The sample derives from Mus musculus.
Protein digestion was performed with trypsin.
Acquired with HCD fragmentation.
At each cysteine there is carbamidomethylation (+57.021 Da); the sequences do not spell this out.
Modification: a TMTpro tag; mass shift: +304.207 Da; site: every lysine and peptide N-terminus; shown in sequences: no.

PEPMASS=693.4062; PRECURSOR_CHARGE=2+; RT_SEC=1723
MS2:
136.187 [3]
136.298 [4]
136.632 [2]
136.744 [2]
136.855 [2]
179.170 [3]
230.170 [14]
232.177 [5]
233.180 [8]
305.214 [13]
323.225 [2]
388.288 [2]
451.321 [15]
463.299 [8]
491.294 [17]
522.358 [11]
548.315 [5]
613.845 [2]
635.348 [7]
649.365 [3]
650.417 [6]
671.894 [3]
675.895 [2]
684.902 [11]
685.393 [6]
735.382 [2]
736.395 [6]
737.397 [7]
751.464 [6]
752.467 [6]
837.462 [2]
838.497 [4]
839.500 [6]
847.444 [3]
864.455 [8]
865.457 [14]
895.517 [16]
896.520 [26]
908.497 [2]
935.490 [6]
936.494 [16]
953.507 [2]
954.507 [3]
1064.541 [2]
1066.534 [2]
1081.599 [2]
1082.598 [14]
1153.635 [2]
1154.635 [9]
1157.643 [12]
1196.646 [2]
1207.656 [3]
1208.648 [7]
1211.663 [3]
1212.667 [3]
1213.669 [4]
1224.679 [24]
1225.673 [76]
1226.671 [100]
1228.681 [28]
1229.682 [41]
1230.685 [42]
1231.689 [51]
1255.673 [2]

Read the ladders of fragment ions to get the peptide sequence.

The precursor ion (m/z 693.4062, charge 2+) has a neutral mass of 1384.798 Da.

The y ions, taken from the C-terminus, build up from water plus a proton (19.018):
y1 451.321: +432.303 = K(+304.21)
y2 522.358: +71.037 = A
y3 650.417: +128.059 = Q
y4 751.464: +101.047 = T
y5 838.497: +87.033 = S
y6 895.517: +57.020 = G
MH+ minus the last y ion: 490.29 = W with the terminal +304.21

We read the b series from the N-terminus, starting from a proton (1.007):
b1 491.294: +490.287 = W with the terminal +304.21
b2 548.315: +57.021 = G
b3 635.348: +87.033 = S
b4 736.395: +101.047 = T
b5 864.455: +128.060 = Q
b6 935.490: +71.035 = A
Delta (MH+ - H2O - last b): 432.30 = K(+304.21)

Sequence matched: WGSTQAK (theoretical mass 1384.796 Da).

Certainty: 99%
Peak labels:
451.321  y1
522.358  y2
650.417  y3
751.464  y4
838.497  y5
895.517  y6
491.294  b1
548.315  b2
635.348  b3
736.395  b4
864.455  b5
935.490  b6
463.299  a1
305.214  tag ion